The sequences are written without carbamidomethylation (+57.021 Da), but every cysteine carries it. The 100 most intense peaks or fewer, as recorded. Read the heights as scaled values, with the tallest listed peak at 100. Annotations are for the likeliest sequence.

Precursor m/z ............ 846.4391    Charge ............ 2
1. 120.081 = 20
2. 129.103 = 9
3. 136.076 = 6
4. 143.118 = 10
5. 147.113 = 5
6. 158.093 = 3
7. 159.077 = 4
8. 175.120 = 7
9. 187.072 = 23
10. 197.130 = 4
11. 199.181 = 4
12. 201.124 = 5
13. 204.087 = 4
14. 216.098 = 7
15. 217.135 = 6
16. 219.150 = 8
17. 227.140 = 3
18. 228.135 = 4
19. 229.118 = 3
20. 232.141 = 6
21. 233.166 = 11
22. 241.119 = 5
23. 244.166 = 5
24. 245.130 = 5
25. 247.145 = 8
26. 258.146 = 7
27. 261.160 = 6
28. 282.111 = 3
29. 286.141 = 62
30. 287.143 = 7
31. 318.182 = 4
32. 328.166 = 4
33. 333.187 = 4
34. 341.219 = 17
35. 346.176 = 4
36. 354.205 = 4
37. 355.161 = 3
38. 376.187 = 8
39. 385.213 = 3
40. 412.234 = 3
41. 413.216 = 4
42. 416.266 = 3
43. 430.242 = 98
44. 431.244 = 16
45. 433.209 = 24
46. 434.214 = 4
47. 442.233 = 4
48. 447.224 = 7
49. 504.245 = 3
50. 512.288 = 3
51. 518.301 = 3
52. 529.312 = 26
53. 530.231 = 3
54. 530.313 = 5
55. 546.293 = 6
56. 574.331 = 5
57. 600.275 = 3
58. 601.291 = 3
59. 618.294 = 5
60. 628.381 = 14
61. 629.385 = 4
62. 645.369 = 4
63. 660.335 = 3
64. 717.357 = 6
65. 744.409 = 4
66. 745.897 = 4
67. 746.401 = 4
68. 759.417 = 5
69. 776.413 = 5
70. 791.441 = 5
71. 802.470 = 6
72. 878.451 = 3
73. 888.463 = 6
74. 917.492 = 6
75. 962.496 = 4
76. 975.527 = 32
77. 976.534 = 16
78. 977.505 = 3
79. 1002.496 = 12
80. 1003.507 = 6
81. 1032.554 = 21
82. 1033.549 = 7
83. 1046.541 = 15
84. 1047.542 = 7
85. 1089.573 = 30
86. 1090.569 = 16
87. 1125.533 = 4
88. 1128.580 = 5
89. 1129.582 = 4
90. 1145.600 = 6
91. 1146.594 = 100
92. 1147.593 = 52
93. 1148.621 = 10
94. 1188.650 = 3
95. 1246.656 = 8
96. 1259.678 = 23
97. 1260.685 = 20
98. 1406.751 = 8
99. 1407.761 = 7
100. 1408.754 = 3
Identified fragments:
y1: 175.12
y2: 232.14
y3: 333.19
y4: 430.24
y5: 529.31
y6: 628.38
y7: 791.44
y9: 975.53
y10: 1032.55
y11: 1089.57
y12: 1146.59
y13: 1259.68
y14: 1406.75
b2: 187.07
b3: 286.14
b4: 433.21
b5: 546.29
b7: 660.34
b8: 717.36
y1-NH3: 158.09
y4-H2O: 412.23
y4-NH3: 413.22
y5-NH3: 512.29
y12-H2O: 1128.58
y15-H2O²⁺: 744.41
a2: 159.08
a3: 258.15
a5: 518.30
internal-VP: 197.13
internal-VF-CO: 219.15
internal-LGG: 228.14
internal-FL-CO: 233.17
internal-VF: 247.15
internal-FL: 261.16
internal-AVF: 318.18
internal-PSYV: 447.22
Imm-F: 120.08
Imm-Y: 136.08
b3 M+1: 287.14
y4 M+1: 431.24
b4 M+1: 434.21
y5 M+1: 530.31
y6 M+1: 629.39
y9 M+1: 976.53
y10 M+1: 1033.55
y11 M+1: 1090.57
y12-H2O M+1: 1129.58
y12 M+1: 1147.59
y13 M+1: 1260.69
y14 M+1: 1407.76
y14 M+2: 1408.75
First choice: DAVFLGGGPSYVVPTGR
Certainty: confident, 99%
Elemental formula: C77H118N20O23
Calculated mass: 1690.8679 Da
Precursor error: -2.5 ppm
Bond coverage: 14 of 16
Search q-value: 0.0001
Precursor neutral mass: 1690.864 Da
Stretches of unproven order: D1-A2, P9-S10

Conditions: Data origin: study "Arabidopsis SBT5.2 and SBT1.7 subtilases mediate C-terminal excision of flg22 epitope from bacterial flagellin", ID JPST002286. Experimental condition: organism: Arabidopsis thaliana; strain: Columbia; material: submerged culture medium; genotype: wild type; medium: B5 liquid medium with 1% sucrose; extract: Lys-C/trypsin digest. Digestion: trypsin. Instrument and fragmentation method: Q Exactive, HCD.